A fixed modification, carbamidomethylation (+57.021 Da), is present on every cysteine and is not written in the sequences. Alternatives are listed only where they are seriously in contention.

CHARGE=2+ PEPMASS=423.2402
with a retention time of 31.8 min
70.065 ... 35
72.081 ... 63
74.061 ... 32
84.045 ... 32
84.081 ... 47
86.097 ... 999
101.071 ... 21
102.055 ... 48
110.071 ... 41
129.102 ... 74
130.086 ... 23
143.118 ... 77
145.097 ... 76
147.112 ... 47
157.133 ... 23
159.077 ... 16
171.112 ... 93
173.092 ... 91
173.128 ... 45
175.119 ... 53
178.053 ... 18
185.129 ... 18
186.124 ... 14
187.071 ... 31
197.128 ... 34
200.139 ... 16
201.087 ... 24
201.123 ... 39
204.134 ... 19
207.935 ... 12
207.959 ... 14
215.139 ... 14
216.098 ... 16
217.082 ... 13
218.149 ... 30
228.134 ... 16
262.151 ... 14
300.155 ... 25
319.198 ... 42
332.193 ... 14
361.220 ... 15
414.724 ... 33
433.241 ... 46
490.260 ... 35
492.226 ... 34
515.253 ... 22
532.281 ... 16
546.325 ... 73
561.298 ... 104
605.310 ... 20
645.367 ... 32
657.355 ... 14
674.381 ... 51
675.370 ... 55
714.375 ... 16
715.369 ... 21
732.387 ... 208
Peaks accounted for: 147.112 y1; 218.149 y2; 319.198 y3; 433.241 y4; 546.325 y5; 675.370 y6; 732.387 y7; 171.112 b2; 300.155 b3; 129.102 y1-18; 130.086 y1-17; 200.139 y2-18; 201.123 y2-17; 657.355 y6-18; 714.375 y7-18; 715.369 y7-17; 143.118 a2; 414.724 parent-17^2; 145.097 int. TA-28; 159.077 int. GE-28; 173.092 int. TA; 187.071 int. GE; 216.098 int. NT; 228.134 int. LN; 74.061 T immonium; 84.045 E-18 immonium; 84.081 K-17 immonium; 86.097 L/I immonium; 102.055 E immonium
Rank 1: LGELNTAK, probability 0.99
Chemical formula: C36H64N10O13; Monoisotopic mass: 844.4654 Da; Share of listed intensity explained: 74%; From protein: Secreted protein (RAM_32590, A0A9R0P2G2); Position in protein: 112-119; Organism: Amycolatopsis mediterranei; Order not fixed by the main ion series: none

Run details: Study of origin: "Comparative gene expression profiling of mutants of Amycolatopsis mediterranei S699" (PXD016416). Sample origin: Amycolatopsis mediterranei S699. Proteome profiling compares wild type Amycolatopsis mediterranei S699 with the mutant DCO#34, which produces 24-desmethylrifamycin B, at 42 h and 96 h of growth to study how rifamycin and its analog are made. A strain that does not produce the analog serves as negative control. The sample: material: cells. Enzymatic digestion was performed using trypsin. Note that the instrument was Q Exactive.